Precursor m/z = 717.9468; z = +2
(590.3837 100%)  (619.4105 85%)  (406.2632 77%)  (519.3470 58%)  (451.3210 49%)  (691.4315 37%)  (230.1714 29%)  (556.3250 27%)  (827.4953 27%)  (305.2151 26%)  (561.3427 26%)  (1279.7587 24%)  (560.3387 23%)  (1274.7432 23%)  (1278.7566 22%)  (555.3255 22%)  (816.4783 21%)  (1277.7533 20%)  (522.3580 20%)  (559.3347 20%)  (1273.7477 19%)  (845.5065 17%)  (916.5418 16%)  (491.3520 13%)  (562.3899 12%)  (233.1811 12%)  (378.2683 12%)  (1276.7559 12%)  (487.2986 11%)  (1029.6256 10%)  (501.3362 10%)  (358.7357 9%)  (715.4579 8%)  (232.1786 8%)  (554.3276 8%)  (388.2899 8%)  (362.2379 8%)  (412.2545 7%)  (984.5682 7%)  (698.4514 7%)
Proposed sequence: (+304.21)-TLAEPPAK(+304.21) (0.99)
Monoisotopic mass: 1433.8739 Da
Error: +3.6 ppm
Explained intensity: 60%
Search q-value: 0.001
Organism: Homo sapiens
Precursor neutral mass: 1433.879 Da
Order taken from the database: none
Labelled peaks:
  451.32 y1
  522.36 y2
  619.41 y3
  358.74 y4(2+)
  845.51 y5
  916.54 y6
  1029.63 y7
  406.26 b1
  519.35 b2
  590.38 b3
  816.48 b5
  984.57 b7
  698.45 y4-H2O
  827.50 y5-H2O
  501.34 b2-H2O
  378.27 a1
  491.35 a2
  562.39 a3
  305.22 tag ion

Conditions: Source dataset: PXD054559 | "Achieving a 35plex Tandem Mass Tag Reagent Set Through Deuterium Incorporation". The biological source of the sample is Homo sapiens. Sample conditions: material: cells. Enzyme: trypsin. Fragmentation method: HCD.